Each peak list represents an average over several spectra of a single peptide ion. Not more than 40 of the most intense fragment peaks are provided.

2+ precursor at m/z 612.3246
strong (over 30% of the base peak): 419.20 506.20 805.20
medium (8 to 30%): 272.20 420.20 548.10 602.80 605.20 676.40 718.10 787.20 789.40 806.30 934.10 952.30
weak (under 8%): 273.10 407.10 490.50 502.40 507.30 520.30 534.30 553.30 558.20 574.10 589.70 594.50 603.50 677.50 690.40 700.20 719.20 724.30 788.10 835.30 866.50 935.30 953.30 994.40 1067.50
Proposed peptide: GVDYLAVSFPR
Chance of being right: 0.99
Modifications: none | Source protein: Pyruvate kinase II (pykA, P21599) | Residues: 189-199
What each peak is: 272.20 [y_2 or b_3], 407.10 [a_4], 419.20 [y_3], 420.20 [y_3 isotope], 506.20 [y_4], 507.30 [y_4 isotope], 534.30 [y_9^2+], 548.10 [b_5], 605.20 [y_5], 676.40 [y_6], 677.50 [y_6 isotope], 700.20 [b_7-H2O], 718.10 [b_7], 719.20 [b_7 isotope], 787.20 [b_8-H2O], 788.10 [b_8-H2O isotope], 789.40 [y_7], 805.20 [b_8], 806.30 [b_8 isotope], 952.30 [b_9 or y_8], 1067.50 [y_9]

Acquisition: Organism: Escherichia coli. For these spectra the fragmentation method was CID. Fragment tolerance: 0.5 m/z.